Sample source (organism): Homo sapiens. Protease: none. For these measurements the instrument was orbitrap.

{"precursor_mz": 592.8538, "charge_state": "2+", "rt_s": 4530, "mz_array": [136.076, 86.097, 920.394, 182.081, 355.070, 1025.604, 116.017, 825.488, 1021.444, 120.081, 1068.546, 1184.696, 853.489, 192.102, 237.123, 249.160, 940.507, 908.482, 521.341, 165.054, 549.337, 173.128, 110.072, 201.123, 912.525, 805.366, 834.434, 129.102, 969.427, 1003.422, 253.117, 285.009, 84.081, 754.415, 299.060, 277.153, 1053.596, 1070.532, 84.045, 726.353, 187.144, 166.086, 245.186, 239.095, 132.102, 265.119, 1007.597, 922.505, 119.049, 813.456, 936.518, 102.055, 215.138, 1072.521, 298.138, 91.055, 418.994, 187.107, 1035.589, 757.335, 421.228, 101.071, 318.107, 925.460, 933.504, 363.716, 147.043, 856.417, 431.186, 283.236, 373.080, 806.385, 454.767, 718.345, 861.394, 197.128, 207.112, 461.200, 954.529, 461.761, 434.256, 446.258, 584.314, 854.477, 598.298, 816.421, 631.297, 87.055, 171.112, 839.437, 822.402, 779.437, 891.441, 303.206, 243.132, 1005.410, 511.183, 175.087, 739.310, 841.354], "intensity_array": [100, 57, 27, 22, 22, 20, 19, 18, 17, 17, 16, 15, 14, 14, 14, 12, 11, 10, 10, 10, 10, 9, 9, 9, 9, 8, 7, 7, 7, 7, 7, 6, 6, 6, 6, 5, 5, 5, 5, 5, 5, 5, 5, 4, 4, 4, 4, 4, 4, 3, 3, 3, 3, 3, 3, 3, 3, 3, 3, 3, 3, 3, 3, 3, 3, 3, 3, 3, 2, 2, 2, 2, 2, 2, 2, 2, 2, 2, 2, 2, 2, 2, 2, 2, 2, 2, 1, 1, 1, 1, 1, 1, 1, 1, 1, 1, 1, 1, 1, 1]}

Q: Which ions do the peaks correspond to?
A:
y1 +L: 132.102
y2 +L: 245.186
y10++: 549.337
b5: 584.314
b7 +GL: 754.415
b8 +V: 853.489
b9 +S: 940.507
b10 +L: 1053.596
b9-H2O: 922.505
b9-H2O++: 461.761
b10-H2O: 1035.589
a8: 825.488
a9: 912.525
a10: 1025.604
parent: 1184.696
imm(K-NH3): 84.081
imm(L/I): 86.097

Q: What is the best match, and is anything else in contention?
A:
1. SPRKDGLVSLL (prob. 99%)

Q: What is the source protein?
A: Galactokinase (GALK1, P51570), residues 66 to 76.

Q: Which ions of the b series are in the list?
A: b5, b7, b8, b9 and b10.

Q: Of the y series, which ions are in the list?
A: y1, y2 and y10.

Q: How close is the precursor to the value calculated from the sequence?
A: Calc. m/z 592.8535, error +0.5 ppm.